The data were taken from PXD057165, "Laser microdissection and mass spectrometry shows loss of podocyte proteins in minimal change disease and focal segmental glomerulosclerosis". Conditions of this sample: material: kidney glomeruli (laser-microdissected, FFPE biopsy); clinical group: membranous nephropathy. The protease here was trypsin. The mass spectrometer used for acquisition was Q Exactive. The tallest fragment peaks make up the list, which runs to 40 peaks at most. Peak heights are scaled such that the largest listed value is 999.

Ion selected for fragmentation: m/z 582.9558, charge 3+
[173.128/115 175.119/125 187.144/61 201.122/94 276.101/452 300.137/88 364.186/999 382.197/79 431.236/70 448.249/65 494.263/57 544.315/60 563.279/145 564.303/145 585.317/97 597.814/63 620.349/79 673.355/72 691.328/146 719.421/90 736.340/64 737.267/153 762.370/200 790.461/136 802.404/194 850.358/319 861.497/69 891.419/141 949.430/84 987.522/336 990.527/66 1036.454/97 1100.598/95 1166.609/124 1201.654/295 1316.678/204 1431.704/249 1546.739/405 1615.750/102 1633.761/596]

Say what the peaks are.
175.12,y1 +R
431.24,y3 +QQ
544.32,y4 +I
673.36,y5 +E
802.40,y6 +E
987.52,y8 +GK
494.26,y8++
1100.60,y9 +I
1201.65,y10 +T
1316.68,y11 +N(deam)
1431.70,y12 +D
1546.74,y13 +D
1633.76,y14 +S
201.12,b2 +LS
1615.75,y14-H2O
173.13,a2

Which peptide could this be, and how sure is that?
LSDDN(deam)TIGKEEIQQR, probability 0.98

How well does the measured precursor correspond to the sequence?
Compared with the calculated m/z (582.9550), the error amounts to +1.4 ppm.

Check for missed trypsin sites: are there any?
1 missed: after K9.

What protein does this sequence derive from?
Spectrin alpha chain, non-erythrocytic 1 (SPTAN1, Q13813), residues 1830 to 1844.